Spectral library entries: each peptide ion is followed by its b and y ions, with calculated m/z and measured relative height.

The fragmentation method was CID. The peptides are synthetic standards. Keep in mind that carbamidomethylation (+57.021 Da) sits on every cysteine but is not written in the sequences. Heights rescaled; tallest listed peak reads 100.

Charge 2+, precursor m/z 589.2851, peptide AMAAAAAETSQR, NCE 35
558.2704 : 100% = b7
691.3369 : 79% = y6
762.3741 : 73% = y7
487.2333 : 61% = b6
620.2998 : 60% = y5
390.2096 : 50% = y3
491.2572 : 45% = y4
833.4112 : 43% = y8
687.3130 : 36% = b8
788.3607 : 36% = b9
303.1775 : 32% = y2
416.1962 : 31% = b5
904.4483 : 20% = y9
345.1591 : 16% = b4
875.3928 : 16% = b10
1003.4513 : 16% = b11
488.2463 : 15% = y10++
553.7666 : 11% = y11++
175.1190 : 10% = y1
417.2092 : 9% = y8++
274.1220 : 8% = b3
452.7278 : 6% = y9++

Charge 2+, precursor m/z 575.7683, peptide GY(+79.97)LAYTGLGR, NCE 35
666.3569 : 100% = y6
503.2936 : 97% = y5
485.1796 : 72% = b4
648.2429 : 67% = b5
414.1425 : 60% = b3
737.3940 : 58% = y7
402.2459 : 51% = y4
301.0584 : 33% = b2
850.4781 : 33% = y8
919.3961 : 24% = b8
232.1404 : 23% = y2
749.2906 : 22% = b6
345.2245 : 7% = y3
547.2575 : 4% = y9++
806.3121 : 4% = b7
976.4176 : 3% = b9
175.1190 : 1% = y1
425.7427 : 1% = y8++

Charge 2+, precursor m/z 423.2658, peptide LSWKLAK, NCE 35
645.4083 : 100% = y5
366.7238 : 51% = y6++
732.4403 : 50% = y6
323.2078 : 28% = y5++
201.1234 : 26% = b2
699.4188 : 26% = b6
459.3289 : 16% = y4
331.2340 : 15% = y3
147.1128 : 12% = y1
628.3817 : 12% = b5
218.1499 : 6% = y2
515.2977 : 6% = b4
314.6945 : 4% = b5++
387.2027 : 3% = b3
350.2130 : 1% = b6++

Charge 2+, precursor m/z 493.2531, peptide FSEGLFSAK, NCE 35
751.3985 : 100% = y7
622.3559 : 58% = y6
235.1077 : 37% = b2
838.4305 : 30% = y8
452.2504 : 27% = y4
305.1819 : 16% = y3
839.3934 : 14% = b8
565.3344 : 9% = y5
534.2559 : 7% = b5
364.1503 : 5% = b3
218.1499 : 4% = y2
681.3243 : 4% = b6
421.1718 : 3% = b4
147.1128 : 2% = y1
376.2029 : 2% = y7++

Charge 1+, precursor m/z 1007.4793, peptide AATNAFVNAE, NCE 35
860.4261 : 100% = b9
675.3461 : 45% = b7
789.3890 : 25% = b8
576.2776 : 16% = b6
865.4050 : 10% = y8
579.2773 : 9% = y5
764.3574 : 7% = y7
432.2089 : 6% = y4
650.3144 : 5% = y6
936.4421 : 3% = y9
333.1405 : 2% = y3
358.1721 : 2% = b4
429.2092 : 2% = b5

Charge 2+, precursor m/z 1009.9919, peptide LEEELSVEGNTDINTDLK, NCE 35
1219.5801 : 100% = y11
1090.5375 : 83% = y10
1405.6805 : 45% = y13
590.3144 : 30% = y5
1318.6486 : 24% = y12
929.4462 : 22% = b8
1201.5583 : 22% = b11
919.4731 : 19% = y8
818.4254 : 18% = y7
800.4036 : 17% = b7
1033.5160 : 17% = y9
703.3985 : 14% = y6
1429.6693 : 11% = b13
614.3032 : 10% = b5
1518.7646 : 10% = y14
501.2191 : 8% = b4
701.3352 : 8% = b6
888.9285 : 8% = y16++
986.4677 : 8% = b9
1759.7869 : 8% = b16
372.1765 : 7% = b3
476.2715 : 7% = y4
1316.5852 : 7% = b12
1872.8708 : 6% = b17
375.2238 : 5% = y3
1100.5106 : 5% = b10
1543.7123 : 5% = b14
1644.7599 : 5% = b15
824.4072 : 3% = y15++
953.4498 : 2% = y17++
1647.8071 : 2% = y15
759.8859 : 1% = y14++

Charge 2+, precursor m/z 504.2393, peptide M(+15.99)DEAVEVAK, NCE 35
616.3665 : 100% = y6
446.2609 : 93% = y4
745.4091 : 75% = y7
545.3293 : 64% = y5
263.0696 : 52% = b2
392.1122 : 52% = b3
463.1493 : 43% = b4
218.1499 : 27% = y2
860.4360 : 27% = y8
317.2183 : 23% = y3
861.3658 : 23% = b8
790.3287 : 20% = b7
562.2177 : 18% = b5
691.2603 : 14% = b6
147.1128 : 5% = y1
430.7216 : 2% = y8++

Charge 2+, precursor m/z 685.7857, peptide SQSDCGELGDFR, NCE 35
1155.4735 : 100% = y10
494.2358 : 50% = y4
322.1874 : 44% = y2
607.3198 : 44% = y5
793.3839 : 36% = y7
953.4146 : 34% = y8
764.2516 : 32% = b7
1049.3840 : 30% = b10
877.3356 : 24% = b8
1068.4415 : 22% = y9
216.0979 : 18% = b2
578.1875 : 16% = b5
437.2143 : 10% = y3
736.3624 : 10% = y6
418.1569 : 8% = b4
934.3571 : 6% = b9
1196.4524 : 6% = b11
303.1299 : 4% = b3
642.2697 : 4% = y11++
477.2109 : 2% = y8++
635.2090 : 2% = b6

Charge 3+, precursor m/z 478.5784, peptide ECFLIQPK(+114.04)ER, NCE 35
386.2090 : 100% = y5++
322.1797 : 88% = y4++
442.7511 : 70% = y6++
643.3522 : 66% = y4
572.8273 : 34% = y8++
499.2931 : 28% = y7++
663.3171 : 20% = b5
550.2330 : 14% = b4
791.3756 : 5% = b6
304.1616 : 4% = y2
771.4108 : 4% = y5
175.1190 : 2% = y1
290.0805 : 2% = b2
437.1489 : 2% = b3
630.3081 : 2% = b9++
546.2994 : 1% = y3
565.7868 : 1% = b8++
652.8427 : 1% = y9++

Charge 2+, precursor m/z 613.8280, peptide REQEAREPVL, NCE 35
450.2201 : 100% = b7++
543.2521 : 95% = b4
684.4039 : 95% = y6
548.2807 : 77% = b9++
385.6988 : 49% = b6++
1070.5476 : 18% = y9
286.1510 : 13% = b2
941.5051 : 13% = y8
328.2231 : 10% = y3
770.3904 : 10% = b6
414.2096 : 8% = b3
498.7465 : 8% = b8++
231.1703 : 5% = y2
457.2657 : 5% = y4
535.7775 : 5% = y9++
813.4465 : 5% = y7